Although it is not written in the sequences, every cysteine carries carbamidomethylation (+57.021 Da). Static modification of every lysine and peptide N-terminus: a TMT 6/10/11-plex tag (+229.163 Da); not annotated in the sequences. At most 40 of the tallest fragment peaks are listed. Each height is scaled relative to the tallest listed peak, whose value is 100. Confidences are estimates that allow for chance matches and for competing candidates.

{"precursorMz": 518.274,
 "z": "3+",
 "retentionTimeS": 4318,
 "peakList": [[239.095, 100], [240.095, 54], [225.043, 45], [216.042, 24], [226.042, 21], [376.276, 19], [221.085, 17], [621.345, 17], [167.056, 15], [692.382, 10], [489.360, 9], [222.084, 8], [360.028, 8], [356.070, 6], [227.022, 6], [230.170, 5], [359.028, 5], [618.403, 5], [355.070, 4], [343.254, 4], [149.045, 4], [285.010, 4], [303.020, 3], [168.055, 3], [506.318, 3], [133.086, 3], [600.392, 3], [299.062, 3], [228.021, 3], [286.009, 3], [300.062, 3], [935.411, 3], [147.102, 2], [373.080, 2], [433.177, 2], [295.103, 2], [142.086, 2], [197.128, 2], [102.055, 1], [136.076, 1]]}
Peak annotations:
102.055	Imm-E
136.076	Imm-Y
216.042	Imm-Y(ph)
230.170	tag ion
343.254	b1
376.276	y1
489.360	y2
506.318	b2
600.392	y3-H2O
618.403	y3
621.345	b3
692.382	b4
935.411	b5
Assignment: LYDAY(ph)ELK
Estimated probability: 0.99
Modified residues: phosphorylation on Y5; Formula: C64[13C]8H112N11[15N]2O22P; Share of listed intensity explained: 24%; Cleavages seen: 7 of 7; Neutral mass: 1551.800 Da; Order not fixed by the main ion series: none

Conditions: The material is from Homo sapiens. The proteins underwent trypsin digestion. Tandem mass spectra were obtained by HCD.